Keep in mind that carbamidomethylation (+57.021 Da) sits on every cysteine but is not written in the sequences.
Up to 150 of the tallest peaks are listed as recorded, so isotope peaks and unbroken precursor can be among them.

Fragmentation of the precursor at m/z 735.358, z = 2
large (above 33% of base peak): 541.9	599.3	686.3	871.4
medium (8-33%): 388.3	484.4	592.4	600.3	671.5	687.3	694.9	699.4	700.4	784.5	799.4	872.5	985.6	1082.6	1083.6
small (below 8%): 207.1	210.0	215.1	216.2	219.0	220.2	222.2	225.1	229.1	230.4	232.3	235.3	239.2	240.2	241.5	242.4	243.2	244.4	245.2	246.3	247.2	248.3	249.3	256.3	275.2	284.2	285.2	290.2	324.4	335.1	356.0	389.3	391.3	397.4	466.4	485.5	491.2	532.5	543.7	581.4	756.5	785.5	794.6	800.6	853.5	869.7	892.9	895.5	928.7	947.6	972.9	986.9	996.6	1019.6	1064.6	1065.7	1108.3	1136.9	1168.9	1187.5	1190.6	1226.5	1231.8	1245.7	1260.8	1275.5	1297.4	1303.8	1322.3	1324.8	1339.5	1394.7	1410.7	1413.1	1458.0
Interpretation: (+42.01)-MLTPWLSPPDDR (secure, 99%)
Mods: acetylation on the N-terminus; Elemental formula: C66H100N16O20S; Bonds covered: 7 of 11; Species: Mus musculus; Measured neutral mass: 1468.701 Da; Order taken from the database: M1-L2, P8-D10, D11-R12
Peaks accounted for:
599.3: y5
541.9: y9²⁺
686.3: y6
871.4: b7
1082.6: y9
784.5: b6
872.5: b7 M+1
600.3: y5 M+1
687.3: y6 M+1
592.4: y10²⁺
671.5: b5
799.4: y7
484.4: y4-H2O or y8-H2O²⁺
1083.6: y9 M+1
388.3: b3
985.6: y8
785.5: b6 M+1
853.5: b7-H2O
800.6: y7 M+1
581.4: y5-H2O
391.3: y7-H2O²⁺
290.2: y2
1064.6: y9-H2O
756.5: a6
389.3: b3 M+1

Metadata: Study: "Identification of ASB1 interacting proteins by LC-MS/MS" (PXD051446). Organism: Mus musculus. Sample conditions: material: testis; treatment: anti-ASB1 immunoprecipitation; extract: immunoprecipitate, in-gel tryptic digest. The proteins had been digested by trypsin. The experiment used LTQ Orbitrap Velos as its mass spectrometer. Low-resolution MS/MS; allow 0.5 m/z on fragment masses.